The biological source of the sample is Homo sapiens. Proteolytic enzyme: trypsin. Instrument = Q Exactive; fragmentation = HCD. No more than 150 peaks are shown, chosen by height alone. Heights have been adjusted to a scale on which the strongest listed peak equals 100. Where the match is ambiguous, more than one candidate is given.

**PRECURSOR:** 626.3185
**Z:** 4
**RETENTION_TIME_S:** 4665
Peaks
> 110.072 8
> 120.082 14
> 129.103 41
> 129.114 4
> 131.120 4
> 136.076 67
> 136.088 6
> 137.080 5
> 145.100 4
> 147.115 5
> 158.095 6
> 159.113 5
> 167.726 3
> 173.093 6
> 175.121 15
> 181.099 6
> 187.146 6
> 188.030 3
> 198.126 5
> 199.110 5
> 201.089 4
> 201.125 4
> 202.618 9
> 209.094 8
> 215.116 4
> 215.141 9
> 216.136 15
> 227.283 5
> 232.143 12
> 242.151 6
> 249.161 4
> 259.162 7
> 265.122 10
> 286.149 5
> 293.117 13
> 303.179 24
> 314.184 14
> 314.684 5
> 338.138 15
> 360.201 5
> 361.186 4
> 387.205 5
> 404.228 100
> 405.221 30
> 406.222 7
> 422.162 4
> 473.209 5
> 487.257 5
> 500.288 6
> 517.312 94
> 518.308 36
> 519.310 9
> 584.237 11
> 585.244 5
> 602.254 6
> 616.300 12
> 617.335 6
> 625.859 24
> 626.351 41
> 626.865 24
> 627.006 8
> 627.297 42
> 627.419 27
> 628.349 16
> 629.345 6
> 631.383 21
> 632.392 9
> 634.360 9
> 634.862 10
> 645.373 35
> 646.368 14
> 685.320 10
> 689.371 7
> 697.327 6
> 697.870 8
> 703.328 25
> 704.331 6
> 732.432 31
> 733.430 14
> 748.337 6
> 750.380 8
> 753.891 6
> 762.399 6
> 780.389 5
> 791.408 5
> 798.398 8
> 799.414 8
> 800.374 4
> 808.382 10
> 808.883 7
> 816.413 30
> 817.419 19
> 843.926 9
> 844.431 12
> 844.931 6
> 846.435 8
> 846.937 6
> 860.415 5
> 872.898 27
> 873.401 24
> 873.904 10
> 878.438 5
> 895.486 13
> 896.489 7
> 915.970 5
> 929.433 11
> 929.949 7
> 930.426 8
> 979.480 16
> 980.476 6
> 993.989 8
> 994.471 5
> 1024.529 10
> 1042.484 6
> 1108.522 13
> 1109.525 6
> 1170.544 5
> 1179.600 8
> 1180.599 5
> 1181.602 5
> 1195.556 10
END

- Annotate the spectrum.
    175.12 y1 +R
  232.14 y2 +G
  303.18 y3 +A
  404.23 y4 +T
  202.62 y4++
  517.31 y5 +I
  259.16 y5++
  645.37 y6 +Q
  1179.60 y10
  697.87 y12++ +SK
  762.40 y13++ +Q[Deamidated]
  843.93 y14++ +Y
  216.14 b2 +SK
  487.26 b5 +AEA
  616.30 b6 +E
  703.33 b7 +S
  816.41 b8 +L
  979.48 b9 +Y
  1108.52 b10 +Q[Deamidated]
  1195.56 b11 +S
  808.38 b14++ +KYE
  872.90 b15++ +E
  929.43 b16++ +L
  158.10 y1-NH3
  215.12 y2-NH3
  286.15 y3-NH3
  387.21 y4-NH3
  500.29 y5-NH3
  628.35 y6-NH3
  314.18 y6-H2O++
  689.37 y12-NH3++
  753.89 y13-NH3++
  198.13 b2-H2O
  199.11 b2-NH3
  685.32 b7-H2O
  798.40 b8-H2O
  145.10 internal TA-CO
  173.09 internal TA
  187.15 internal IT-CO
  201.09 internal AE
  201.13 internal SL
  215.14 internal IT
  242.15 internal LQ
  265.12 internal YQ[Deamidated]-CO
  293.12 internal YQ[Deamidated]
  129.11 Imm-R
  136.08 Imm-Y
  137.08 Imm-Y isotope
  314.68 y6-H2O++ isotope
  704.33 b7 isotope
  808.88 b14++ isotope
  817.42 b8 isotope
  844.43 y14++ isotope
  844.93 y14++ 2nd isotope
  873.40 b15++ isotope
  873.90 b15++ 2nd isotope
  980.48 b9 isotope
  1109.53 b10 isotope
  1180.60 y10 isotope
  1181.60 y10 2nd isotope

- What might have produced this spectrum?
  SKAEAESLYQ[Deamidated]SKYEELQITAGR
Confidence: 0.98
Next best: none